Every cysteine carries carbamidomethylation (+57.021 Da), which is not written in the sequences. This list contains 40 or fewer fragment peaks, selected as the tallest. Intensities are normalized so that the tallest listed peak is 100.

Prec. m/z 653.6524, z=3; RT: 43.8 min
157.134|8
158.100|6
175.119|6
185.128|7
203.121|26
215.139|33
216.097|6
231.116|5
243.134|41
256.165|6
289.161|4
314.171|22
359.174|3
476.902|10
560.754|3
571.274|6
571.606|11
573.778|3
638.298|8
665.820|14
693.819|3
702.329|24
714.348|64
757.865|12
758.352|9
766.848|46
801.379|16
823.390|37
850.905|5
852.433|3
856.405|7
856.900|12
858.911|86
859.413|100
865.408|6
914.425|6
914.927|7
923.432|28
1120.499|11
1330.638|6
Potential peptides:
- IEALEQENSELERENR | very high, 99%
Modifications: none
Intensity explained: 66%
Bond coverage: 9 of 15
From protein: Girdin (CCDC88A, Q3V6T2)
Protein positions: 658-673
Annotated peaks: y14 2+ M+1 859.413 | y14 2+ 858.911 | y12 2+ 766.848 | b2 243.134 | y13 2+ 823.390 | a2 215.139 | y15 2+ 923.432 | y11 2+ 702.329 | b3 314.171 | y10 2+ 638.298 | internal AL-CO 157.134 | internal AL 185.128 | y15-H2O 2+ M+1 914.927 | y1 175.119 | y15-H2O 2+ 914.425 | y2 289.161 | y9 2+ 573.778 | y11-NH3 2+ 693.819

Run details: Taxon: Homo sapiens. Sample conditions: strain: A549; material: cells; treatment: TNF-alpha; extract: FLAG-TNF receptor complex pull-down, in-gel digestion; method: SILAC labelling; fraction: 1. Enzymatic digestion was performed using trypsin. Fragmentation method: HCD.